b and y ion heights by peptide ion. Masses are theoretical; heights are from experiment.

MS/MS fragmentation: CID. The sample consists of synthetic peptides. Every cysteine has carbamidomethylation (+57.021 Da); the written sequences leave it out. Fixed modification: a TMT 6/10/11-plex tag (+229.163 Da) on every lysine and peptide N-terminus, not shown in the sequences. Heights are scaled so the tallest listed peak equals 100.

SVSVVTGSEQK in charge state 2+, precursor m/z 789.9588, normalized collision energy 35
317.202   24 (b1)
376.276   22 (y1)
389.219   1 (y5++)
416.271   31 (b2)
503.303   52 (b3)
504.334   45 (y2)
602.371   69 (b4)
633.377   14 (y3)
701.440   81 (b5)
720.409   22 (y4)
777.430   53 (y5)
802.487   30 (b6)
859.509   13 (b7)
878.478   100 (y6)
946.541   13 (b8)
977.547   84 (y7)
1075.583   32 (b9)
1076.615   35 (y8)
1163.647   61 (y9)
1203.642   16 (b10)
1262.715   21 (y10)

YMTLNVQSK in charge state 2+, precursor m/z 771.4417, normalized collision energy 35
376.276   33 (y1)
393.234   70 (b1)
463.308   63 (y2)
524.274   62 (b2)
575.329   6 (y8++)
591.366   83 (y3)
625.322   72 (b3)
690.435   53 (y4)
738.406   60 (b4)
804.478   100 (y5)
852.449   88 (b5)
917.562   63 (y6)
951.517   69 (b6)
1018.609   93 (y7)
1079.576   47 (b7)
1149.650   89 (y8)
1166.608   17 (b8)

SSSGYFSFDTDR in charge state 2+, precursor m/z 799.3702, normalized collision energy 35
317.202   6 (b1)
391.194   63 (y3)
404.234   6 (b2)
491.266   6 (b3)
506.221   6 (y4)
548.288   12 (b4)
597.757   2 (y10++)
653.289   4 (y5)
711.351   29 (b5)
740.321   12 (y6)
858.419   27 (b6)
887.389   10 (y7)
945.452   14 (b7)
1050.453   4 (y8)
1092.520   12 (b8)
1107.474   10 (y9)
1194.506   8 (y10)
1207.547   100 (b9)
1281.538   14 (y11)
1308.595   6 (b10)
1423.621   53 (b11)

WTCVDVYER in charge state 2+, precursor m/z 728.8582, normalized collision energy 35
304.162   1 (y2)
416.250   10 (b1)
467.225   3 (y3)
517.297   4 (b2)
566.293   87 (y4)
677.328   6 (b3)
681.320   4 (y5)
776.396   5 (b4)
780.389   3 (y6)
891.423   100 (b5)
940.419   7 (y7)
990.492   19 (b6)
1041.467   20 (y8)
1153.555   7 (b7)
1282.598   13 (b8)

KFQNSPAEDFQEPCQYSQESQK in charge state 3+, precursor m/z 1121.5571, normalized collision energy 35
376.276   8 (y1)
488.803   2 (b4++)
504.334   3 (y2)
532.319   5 (b5++)
549.785   2 (y7++)
587.428   4 (b1)
591.366   10 (y3)
616.364   7 (b7++)
680.885   12 (b8++)
693.830   1 (y9++)
720.409   7 (y4)
734.497   2 (b2)
738.398   47 (b9++)
742.356   30 (y10++)
806.877   1 (y11++)
811.933   9 (b10++)
848.468   8 (y5)
862.555   7 (b3)
875.962   41 (b11++)
935.500   27 (y6)
940.483   100 (b12++)
944.441   2 (y13++)
976.598   8 (b4)
989.010   7 (b13++)
1001.954   3 (y14++)
1063.630   17 (b5)
1066.476   4 (y15++)
1069.025   16 (b14++)
1098.563   27 (y7)
1101.994   3 (y16++)
1133.054   5 (b15++)
1150.521   6 (y17++)
1160.683   2 (b6)
1194.037   2 (y18++)
1214.586   12 (b16++)
1226.621   7 (y8)
1231.720   3 (b7)
1251.058   1 (y19++)
1258.102   4 (b17++)
1322.131   3 (b18++)
1360.763   6 (b8)
1386.652   13 (y9)
1388.622   3 (y21++)
1430.168   2 (b20++)
1475.789   8 (b9)
1483.705   76 (y10)
1494.198   6 (b21++)
1612.747   8 (y11)
1622.858   6 (b10)
1740.806   2 (y12)
1750.917   6 (b11)
1879.959   26 (b12)
1887.874   7 (y13)

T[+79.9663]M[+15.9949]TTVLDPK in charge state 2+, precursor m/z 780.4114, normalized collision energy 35
376.276   6 (y1)
411.184   3 (b1)
473.328   100 (y2)
558.220   1 (b2)
588.355   3 (y3)
701.440   4 (y4)
760.315   2 (b4)
800.508   2 (y5)
859.383   1 (b5)
901.556   2 (y6)
972.467   4 (b6)
1002.603   1 (y7)
1087.494   64 (b7)
1149.639   3 (y8)

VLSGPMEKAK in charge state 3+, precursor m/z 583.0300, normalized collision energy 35
329.239   24 (b1)
376.276   17 (y1)
402.789   35 (y3++)
442.323   17 (b2)
447.313   13 (y2)
467.310   11 (y4++)
529.355   13 (b3)
532.831   4 (y5++)
586.376   4 (b4)
609.868   30 (y7++)
650.889   11 (b8++)
653.384   61 (y8++)
686.407   15 (b9++)
709.926   100 (y9++)
804.571   4 (y3)
814.469   4 (b6)
933.613   2 (y4)
943.512   11 (b7)

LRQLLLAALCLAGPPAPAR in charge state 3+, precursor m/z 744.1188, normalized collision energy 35
246.156   2 (y2)
256.153   2 (y5++)
304.679   19 (y6++)
314.211   2 (b3++)
333.190   2 (y7++)
343.254   9 (b1)
370.753   2 (b4++)
414.246   3 (y4)
425.251   1 (y9++)
427.295   4 (b5++)
483.837   8 (b6++)
499.355   5 (b2)
505.266   4 (y10++)
511.299   15 (y5)
519.355   21 (b7++)
554.874   51 (b8++)
561.808   5 (y11++)
597.327   11 (y12++)
608.352   81 (y6)
611.416   52 (b9++)
627.414   5 (b3)
632.845   3 (y13++)
665.373   94 (y7)
689.387   3 (y14++)
691.431   100 (b10++)
736.410   34 (y8)
747.973   21 (b11++)
783.492   82 (b12++)
812.003   72 (b13++)
849.494   22 (y9)
853.582   3 (b5)
860.529   6 (b14++)
866.501   1 (y17++)
909.055   2 (b15++)
944.551   24 (y18++)
966.666   5 (b6)
993.100   2 (b17++)
1009.525   30 (y10)
1028.619   5 (b18++)
1037.703   20 (b7)
1108.740   8 (b8)
1122.609   7 (y11)
1193.646   5 (y12)
1221.824   6 (b9)
1264.683   4 (y13)
1381.855   1 (b10)
1565.976   1 (b12)
1622.998   9 (b13)

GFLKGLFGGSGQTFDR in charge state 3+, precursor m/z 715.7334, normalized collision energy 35
287.192   3 (b1)
434.260   5 (b2)
437.214   1 (y3)
452.805   12 (b4++)
481.315   19 (b5++)
538.262   24 (y4)
547.344   4 (b3)
611.392   16 (b7++)
639.902   7 (b8++)
666.321   1 (y5)
668.413   6 (b9++)
723.342   3 (y6)
740.440   5 (b11++)
799.928   9 (y13++)
804.469   14 (b12++)
810.374   3 (y7)
854.993   12 (b13++)
856.470   7 (y14++)
867.396   6 (y8)
904.602   2 (b4)
924.417   18 (y9)
928.527   5 (b14++)
930.004   8 (y15++)
961.624   1 (b5)
986.041   100 (b15++)
1071.485   16 (y10)
1074.708   3 (b6)
1184.569   2 (y11)
1221.776   2 (b7)
1241.591   7 (y12)

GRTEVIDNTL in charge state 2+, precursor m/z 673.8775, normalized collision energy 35
386.729   3 (b5++)
443.293   5 (b2)
500.785   100 (b7++)
557.806   9 (b8++)
608.330   9 (b9++)
772.451   3 (b5)
885.536   3 (b6)
1000.562   3 (b7)
1114.605   2 (b8)